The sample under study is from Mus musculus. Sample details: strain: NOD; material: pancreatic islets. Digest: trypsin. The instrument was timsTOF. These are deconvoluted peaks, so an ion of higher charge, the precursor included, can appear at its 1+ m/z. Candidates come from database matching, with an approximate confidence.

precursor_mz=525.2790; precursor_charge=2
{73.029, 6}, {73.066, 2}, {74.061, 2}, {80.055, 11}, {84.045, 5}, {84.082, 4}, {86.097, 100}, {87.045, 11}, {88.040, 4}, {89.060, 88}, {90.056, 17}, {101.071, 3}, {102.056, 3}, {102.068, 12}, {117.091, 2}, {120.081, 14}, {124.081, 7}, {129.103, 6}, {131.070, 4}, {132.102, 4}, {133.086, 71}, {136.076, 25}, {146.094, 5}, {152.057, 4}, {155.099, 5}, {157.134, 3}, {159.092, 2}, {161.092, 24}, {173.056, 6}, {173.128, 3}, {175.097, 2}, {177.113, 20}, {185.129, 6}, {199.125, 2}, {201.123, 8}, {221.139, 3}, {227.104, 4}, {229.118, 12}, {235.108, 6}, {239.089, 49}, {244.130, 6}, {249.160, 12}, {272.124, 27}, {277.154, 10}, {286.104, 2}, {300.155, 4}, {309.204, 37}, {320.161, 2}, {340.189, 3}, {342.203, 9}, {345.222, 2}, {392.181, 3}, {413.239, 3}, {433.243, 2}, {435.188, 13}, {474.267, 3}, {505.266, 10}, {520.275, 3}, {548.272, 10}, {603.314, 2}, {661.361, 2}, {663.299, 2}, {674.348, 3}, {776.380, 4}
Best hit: DGVYILDLAA
Reliability: firm, 99%
Mods: none
Theoretical neutral mass: 1048.5441 Da
Share of listed intensity explained: 37%
Bonds covered: 8 of 9
From protein: ATP-citrate synthase (Acly, Q91V92)
Residues: 210-219
Protein's organism: Mus musculus
Measured neutral mass: 1048.543 Da
Specificity: one end was not made by the enzyme
Residues whose order the peaks leave open: D1-G2
Peak identities:
86.097,imm L/I
88.040,a1
90.056,y1
136.076,imm Y
161.092,y2
173.056,b2
244.130,a3
272.124,b3
300.155,DLA internal
320.161,GVY internal
342.203,ILD internal
413.239,LDLA internal
433.243,GVYI internal
435.188,b4
505.266,YILD internal
520.275,a5
548.272,b5
661.361,b6
776.380,b7